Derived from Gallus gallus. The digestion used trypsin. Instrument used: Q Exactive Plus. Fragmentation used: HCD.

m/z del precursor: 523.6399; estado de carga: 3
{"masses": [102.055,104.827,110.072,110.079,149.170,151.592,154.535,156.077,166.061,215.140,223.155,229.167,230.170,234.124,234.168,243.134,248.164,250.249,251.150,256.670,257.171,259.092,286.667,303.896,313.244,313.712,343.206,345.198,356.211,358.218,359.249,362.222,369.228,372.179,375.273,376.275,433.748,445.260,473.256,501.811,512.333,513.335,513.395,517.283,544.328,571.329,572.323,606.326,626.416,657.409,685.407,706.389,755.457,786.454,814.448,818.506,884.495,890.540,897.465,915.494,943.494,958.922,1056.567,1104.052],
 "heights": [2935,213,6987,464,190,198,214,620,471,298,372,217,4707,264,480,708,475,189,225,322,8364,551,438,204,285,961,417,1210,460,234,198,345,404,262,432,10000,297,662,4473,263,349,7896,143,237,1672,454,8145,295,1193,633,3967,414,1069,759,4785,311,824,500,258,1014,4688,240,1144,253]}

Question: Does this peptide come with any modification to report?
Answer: Yes, record a TMT 6/10/11-plex tag on the N-terminus and a TMT 6/10/11-plex tag on K9.

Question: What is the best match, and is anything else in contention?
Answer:
* [TMT6plex]-DQVLEELHK[TMT6plex] | firm, 99%

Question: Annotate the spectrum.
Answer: imm. E at 102.06, imm. H at 110.07, LE-CO internal at 215.14, LH-CO internal at 223.16, intact tag at 230.17, LE internal at 243.13, LH internal at 251.15, y2^2 at 257.17, EE internal at 259.09, y3^2 at 313.71, b1 at 345.20, y1-NH3 at 359.25, y4-H2O^2 at 369.23, y1 at 376.28, y5-H2O^2 at 433.75, a2 at 445.26, b2 at 473.26, y2 at 513.34, a3 at 544.33, b3 at 572.32, y3 at 626.42, a4 at 657.41, b4 at 685.41, y4 at 755.46, a5 at 786.45, b5 at 814.45, y5 at 884.50, a6 at 915.49, b6 at 943.49, b7 at 1056.57

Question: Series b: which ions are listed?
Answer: b1, b2, b3, b4, b5, b6 and b7.